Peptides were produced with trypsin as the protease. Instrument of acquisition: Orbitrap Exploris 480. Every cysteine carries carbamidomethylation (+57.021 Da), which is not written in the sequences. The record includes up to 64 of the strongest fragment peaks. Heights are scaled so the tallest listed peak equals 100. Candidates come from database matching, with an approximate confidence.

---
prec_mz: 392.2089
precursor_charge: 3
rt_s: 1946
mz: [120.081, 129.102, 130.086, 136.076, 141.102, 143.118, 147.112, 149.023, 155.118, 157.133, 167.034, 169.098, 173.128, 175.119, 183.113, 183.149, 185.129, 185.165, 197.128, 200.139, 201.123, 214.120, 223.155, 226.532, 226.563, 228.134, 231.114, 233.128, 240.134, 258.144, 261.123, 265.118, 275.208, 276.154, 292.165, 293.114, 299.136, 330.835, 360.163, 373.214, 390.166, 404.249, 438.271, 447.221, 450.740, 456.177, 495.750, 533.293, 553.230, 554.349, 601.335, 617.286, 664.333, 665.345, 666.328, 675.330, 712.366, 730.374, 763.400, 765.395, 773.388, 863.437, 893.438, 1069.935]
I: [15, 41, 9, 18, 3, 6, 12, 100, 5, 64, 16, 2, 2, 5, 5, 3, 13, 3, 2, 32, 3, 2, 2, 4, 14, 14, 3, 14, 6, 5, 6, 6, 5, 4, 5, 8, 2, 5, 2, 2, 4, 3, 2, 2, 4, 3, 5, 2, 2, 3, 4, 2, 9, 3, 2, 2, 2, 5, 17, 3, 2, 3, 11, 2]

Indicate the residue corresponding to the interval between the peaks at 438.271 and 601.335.
The gap comes to 163.064. The residue that fits is tyrosine (Y), residue mass 163.063.

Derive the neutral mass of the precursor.
1173.605 Da, where the mass equals 3 times (m/z − 1.00728).

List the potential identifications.
AIPYEYYKK, firm, 99%

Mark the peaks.
a2 157.13
y1-H2O 129.10
Imm-Y 136.08
b2 185.13
y1 147.11
y6 893.44
y1-NH3 130.09
y2 275.21
y5 730.37
y7²⁺ 495.75
y7³⁺ 330.84
y4 601.34
PYE internal 390.17
YEY internal 456.18
PYEY internal 553.23
y6²⁺ 447.22
y5-H2O 712.37
y3 438.27